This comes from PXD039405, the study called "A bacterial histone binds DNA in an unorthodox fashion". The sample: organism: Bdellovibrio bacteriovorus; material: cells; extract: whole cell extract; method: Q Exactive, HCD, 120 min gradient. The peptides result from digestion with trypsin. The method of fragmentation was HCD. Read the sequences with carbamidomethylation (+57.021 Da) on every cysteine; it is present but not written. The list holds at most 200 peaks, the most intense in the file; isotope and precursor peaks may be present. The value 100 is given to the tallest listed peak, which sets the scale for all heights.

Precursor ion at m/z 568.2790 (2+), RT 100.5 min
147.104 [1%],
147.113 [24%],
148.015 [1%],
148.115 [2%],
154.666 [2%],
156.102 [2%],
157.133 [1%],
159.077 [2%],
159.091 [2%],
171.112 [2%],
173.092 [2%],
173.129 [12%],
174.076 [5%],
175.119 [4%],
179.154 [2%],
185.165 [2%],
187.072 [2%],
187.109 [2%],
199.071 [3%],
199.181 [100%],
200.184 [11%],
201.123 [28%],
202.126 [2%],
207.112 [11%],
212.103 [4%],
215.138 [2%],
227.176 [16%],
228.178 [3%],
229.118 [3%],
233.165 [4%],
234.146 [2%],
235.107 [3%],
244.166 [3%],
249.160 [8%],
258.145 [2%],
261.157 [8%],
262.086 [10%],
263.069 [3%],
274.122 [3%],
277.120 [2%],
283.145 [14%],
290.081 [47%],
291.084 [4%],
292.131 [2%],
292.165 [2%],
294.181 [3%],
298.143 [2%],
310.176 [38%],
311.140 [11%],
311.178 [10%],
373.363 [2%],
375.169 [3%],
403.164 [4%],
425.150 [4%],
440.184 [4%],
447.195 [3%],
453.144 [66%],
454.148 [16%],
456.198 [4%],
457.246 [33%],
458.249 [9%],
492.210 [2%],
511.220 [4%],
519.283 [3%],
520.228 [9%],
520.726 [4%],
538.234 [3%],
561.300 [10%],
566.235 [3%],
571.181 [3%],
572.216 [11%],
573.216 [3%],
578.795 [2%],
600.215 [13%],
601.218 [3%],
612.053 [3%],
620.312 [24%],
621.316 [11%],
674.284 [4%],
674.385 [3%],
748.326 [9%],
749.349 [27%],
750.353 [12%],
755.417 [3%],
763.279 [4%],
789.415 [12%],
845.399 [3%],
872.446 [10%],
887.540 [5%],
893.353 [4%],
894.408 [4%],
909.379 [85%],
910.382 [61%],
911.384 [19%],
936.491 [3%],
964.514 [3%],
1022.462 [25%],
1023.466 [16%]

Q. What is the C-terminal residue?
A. The residue is lysine (K).

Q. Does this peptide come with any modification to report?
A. None to report.

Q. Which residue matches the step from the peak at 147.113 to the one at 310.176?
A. Between the peaks lies a gap of 163.063, matching tyrosine (Y), for which the residue mass is 163.063.

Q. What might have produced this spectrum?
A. {"LLCEYFYK": "99%"}

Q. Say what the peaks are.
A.
| m/z | ion |
|---|---|
| 147.113 | y1 |
| 148.115 | y1 M+1 |
| 199.181 | a2 |
| 200.184 | a2 M+1 |
| 227.176 | b2 |
| 228.178 | b2 M+1 |
| 262.086 | CE-CO internal |
| 274.122 | LC internal |
| 283.145 | YF-CO internal |
| 290.081 | CE internal |
| 291.084 | CE internal M+1 |
| 292.165 | y2-H2O |
| 310.176 | y2 |
| 311.140 | YF internal |
| 311.178 | y2 M+1 |
| 403.164 | LCE internal |
| 440.184 | EYF internal |
| 453.144 | CEY internal |
| 454.148 | CEY internal M+1 |
| 457.246 | y3 |
| 458.249 | y3 M+1 |
| 600.215 | CEYF internal |
| 601.218 | CEYF internal M+1 |
| 620.312 | y4 |
| 621.316 | y4 M+1 |
| 749.349 | y5 |
| 750.353 | y5 M+1 |
| 909.379 | y6 |
| 910.382 | y6 M+1 |
| 911.384 | y6 M+2 |
| 1022.462 | y7 |
| 1023.466 | y7 M+1 |